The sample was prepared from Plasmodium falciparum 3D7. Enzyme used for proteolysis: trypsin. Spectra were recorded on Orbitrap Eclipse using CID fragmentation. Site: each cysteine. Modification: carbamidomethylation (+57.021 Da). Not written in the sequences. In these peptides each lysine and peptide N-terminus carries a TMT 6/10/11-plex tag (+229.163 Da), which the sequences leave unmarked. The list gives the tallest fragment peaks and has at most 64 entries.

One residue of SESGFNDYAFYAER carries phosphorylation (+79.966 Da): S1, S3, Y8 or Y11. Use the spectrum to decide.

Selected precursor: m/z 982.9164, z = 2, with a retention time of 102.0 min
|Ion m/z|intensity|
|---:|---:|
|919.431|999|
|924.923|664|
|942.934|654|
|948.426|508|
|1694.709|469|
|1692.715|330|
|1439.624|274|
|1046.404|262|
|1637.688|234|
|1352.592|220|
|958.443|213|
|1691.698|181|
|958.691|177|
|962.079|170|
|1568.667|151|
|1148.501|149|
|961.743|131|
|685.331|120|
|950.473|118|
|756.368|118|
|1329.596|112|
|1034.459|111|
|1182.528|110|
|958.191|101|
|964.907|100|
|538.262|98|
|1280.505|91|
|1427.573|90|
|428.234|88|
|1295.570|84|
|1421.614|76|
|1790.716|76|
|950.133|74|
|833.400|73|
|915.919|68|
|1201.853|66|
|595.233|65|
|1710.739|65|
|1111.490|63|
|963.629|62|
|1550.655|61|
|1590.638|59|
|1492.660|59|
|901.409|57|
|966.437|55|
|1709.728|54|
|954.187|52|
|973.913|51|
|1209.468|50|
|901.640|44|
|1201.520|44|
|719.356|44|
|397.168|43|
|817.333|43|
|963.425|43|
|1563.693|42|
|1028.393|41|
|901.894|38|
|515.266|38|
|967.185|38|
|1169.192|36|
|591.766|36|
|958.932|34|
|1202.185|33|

Placement on S1 fits b1 at 397.168, y12 at 1439.624 and y13 at 1568.667; placement on S3 does not. When tested against y7 at 919.431, b7 at 1046.404 and y12 at 1439.624, the placement at S1 holds and the placement at Y8 does not. Take y7 at 919.431, b7 at 1046.404 and y12 at 1439.624: this evidence fits S1 and not Y11. The answer is S1, corresponding to S(ph)ESGFNDYAFYAER.

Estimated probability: 0.99
Peak annotations: 919.431 [y7]; 948.426 [b7-H3PO4]; 1439.624 [y12]; 1046.404 [b7]; 1352.592 [y11]; 1568.667 [y13]; 1148.501 [y9]; 685.331 [y5]; 756.368 [y6]; 1329.596 [b10-H3PO4]; 1034.459 [y8]; 1182.528 [b9-H3PO4]; 538.262 [y4]; 1280.505 [b9]; 1427.573 [b10]; 428.234 [b2-H3PO4]; 1295.570 [y10]; 1421.614 [y12-H2O]; 1790.716 [b13]; 833.400 [b6-H3PO4]; 595.233 [b3-H2O]; 1111.490 [b8-H3PO4]; 1550.655 [y13-H2O]; 1590.638 [b11]; 1492.660 [b11-H3PO4]; 973.913 [prec-H2O^2]; 1209.468 [b8]; 719.356 [b5-H3PO4]; 397.168 [b1]; 817.333 [b5]; 1563.693 [b12-H3PO4]; 1028.393 [b7-H2O]; 515.266 [b3-H3PO4]